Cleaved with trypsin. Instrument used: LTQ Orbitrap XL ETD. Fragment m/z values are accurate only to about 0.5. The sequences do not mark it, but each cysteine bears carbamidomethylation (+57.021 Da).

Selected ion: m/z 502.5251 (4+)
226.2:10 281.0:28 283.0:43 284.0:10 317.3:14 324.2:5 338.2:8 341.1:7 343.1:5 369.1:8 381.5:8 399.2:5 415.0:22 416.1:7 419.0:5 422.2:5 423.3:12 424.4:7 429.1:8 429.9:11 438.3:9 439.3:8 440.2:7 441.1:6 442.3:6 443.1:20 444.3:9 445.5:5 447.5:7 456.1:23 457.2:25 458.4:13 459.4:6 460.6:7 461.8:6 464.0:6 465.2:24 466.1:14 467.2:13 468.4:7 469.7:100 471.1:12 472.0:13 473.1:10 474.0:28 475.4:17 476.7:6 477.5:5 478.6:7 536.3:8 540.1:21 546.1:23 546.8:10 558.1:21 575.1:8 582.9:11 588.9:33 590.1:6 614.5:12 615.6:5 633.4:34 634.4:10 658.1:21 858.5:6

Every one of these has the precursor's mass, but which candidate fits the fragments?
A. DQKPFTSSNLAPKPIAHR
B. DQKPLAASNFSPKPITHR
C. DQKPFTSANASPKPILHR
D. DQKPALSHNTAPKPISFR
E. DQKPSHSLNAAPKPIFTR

E - DQKPSHSLNAAPKPIFTR. Matched b and y ions stand at 5 for A, 9 for B, 6 for C, 10 for D and 19 for E.

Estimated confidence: 0.99
Fragment ions: 226.2 is b2-H2O or b4-H2O 2+; 317.3 is y5 2+; 423.3 is y3; 429.9 is y7 2+; 536.3 is y4; 540.1 is b10 2+ or y15-H2O 3+; 558.1 is y10 2+; 588.9 is y16 3+; 614.5 is y11 2+; 633.4 is y5; 634.4 is y5 isotope; 658.1 is y12 2+; 858.5 is y7